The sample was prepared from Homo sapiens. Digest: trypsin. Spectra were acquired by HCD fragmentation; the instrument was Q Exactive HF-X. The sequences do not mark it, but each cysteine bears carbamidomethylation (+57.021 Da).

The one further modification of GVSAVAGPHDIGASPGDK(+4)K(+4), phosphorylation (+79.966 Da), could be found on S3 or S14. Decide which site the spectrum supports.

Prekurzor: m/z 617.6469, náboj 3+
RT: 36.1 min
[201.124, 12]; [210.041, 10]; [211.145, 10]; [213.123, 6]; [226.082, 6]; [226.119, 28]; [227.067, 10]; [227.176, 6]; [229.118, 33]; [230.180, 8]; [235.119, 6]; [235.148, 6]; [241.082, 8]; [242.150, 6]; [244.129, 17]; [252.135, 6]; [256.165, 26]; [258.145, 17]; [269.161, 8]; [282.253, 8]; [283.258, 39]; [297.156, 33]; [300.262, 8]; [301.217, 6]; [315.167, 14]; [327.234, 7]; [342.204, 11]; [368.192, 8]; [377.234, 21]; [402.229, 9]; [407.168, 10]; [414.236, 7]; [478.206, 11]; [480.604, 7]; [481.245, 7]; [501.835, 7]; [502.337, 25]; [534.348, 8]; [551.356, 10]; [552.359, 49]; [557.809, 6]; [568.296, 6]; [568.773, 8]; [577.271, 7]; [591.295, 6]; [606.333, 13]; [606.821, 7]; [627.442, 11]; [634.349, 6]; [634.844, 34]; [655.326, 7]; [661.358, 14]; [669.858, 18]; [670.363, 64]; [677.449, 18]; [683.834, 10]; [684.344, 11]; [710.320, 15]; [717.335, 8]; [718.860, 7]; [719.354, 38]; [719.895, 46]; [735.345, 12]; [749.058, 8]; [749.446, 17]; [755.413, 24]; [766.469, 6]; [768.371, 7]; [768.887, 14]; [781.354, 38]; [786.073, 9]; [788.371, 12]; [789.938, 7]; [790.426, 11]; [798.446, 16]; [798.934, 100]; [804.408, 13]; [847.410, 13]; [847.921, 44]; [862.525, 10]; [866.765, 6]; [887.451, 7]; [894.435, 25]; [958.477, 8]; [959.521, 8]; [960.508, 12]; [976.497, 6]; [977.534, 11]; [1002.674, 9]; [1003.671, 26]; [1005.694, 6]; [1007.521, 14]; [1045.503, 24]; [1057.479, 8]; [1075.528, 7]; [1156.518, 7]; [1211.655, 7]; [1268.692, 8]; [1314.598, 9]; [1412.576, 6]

A modification at S14 accounts for b3 at 244.129, y6 at 719.354 and y15^2 at 768.887, whereas one at S3 does not. The modified residue is S14: GVSAVAGPHDIGAS(ph)PGDK(+4)K(+4).

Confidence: high, 99%
Marked peaks: 798.934: y17-H3PO4^2 | 670.363: y14-H3PO4^2 | 552.359: y5 | 719.895: y15-H3PO4^2 | 847.921: y17^2 | 283.258: y2 | 719.354: y6 | 634.844: y13-H3PO4^2 | 297.156: b4-H2O | 229.118: int. DI | 226.119: b3-H2O | 755.413: y16-H3PO4^2 | 749.446: y8-H3PO4 | 258.145: int. VSA | 244.129: b3 | 768.887: y15^2 | 315.167: b4 | 847.410: y8 | 804.408: y16^2 | 606.333: y12-H3PO4^2 | 201.124: int. DI-CO | 960.508: y9 | 683.834: y13^2 | 862.525: y9-H3PO4 | 407.168: int. GPHD | 402.229: int. PGDK(+4) | 534.348: y5-H2O | 1268.692: y13-H3PO4 | 1075.528: y10 | 414.236: b5 | 1211.655: y12-H3PO4 | 655.326: y12^2 | 242.150: int. AVA | 235.119: int. PH | 557.809: y11-H3PO4^2